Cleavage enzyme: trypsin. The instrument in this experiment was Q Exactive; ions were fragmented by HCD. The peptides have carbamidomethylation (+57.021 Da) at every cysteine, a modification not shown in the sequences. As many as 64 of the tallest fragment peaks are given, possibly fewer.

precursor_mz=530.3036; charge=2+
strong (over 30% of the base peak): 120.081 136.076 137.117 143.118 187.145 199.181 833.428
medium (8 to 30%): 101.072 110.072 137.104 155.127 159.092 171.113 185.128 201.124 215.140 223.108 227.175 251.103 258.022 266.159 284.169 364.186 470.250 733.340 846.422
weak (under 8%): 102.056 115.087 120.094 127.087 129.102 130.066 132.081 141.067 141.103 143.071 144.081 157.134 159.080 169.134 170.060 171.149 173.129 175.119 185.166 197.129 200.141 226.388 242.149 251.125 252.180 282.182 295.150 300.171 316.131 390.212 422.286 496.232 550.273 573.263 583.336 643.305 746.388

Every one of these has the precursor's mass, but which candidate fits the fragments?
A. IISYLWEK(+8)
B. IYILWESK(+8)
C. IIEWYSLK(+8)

A, which is IISYLWEK(+8). Tally of matched b and y ions: 7 for A, 1 for B and 3 for C.

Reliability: 99%
Ions assigned:
ion	m/z
y1	155.127
y2	284.169
y3	470.250
y4	583.336
y5	746.388
y6	833.428
b2	227.175
y1-H2O	137.117
y2-H2O	266.159
a2	199.181
internal-ISY	364.186
immonium E	102.056
immonium Y	136.076
immonium W	159.092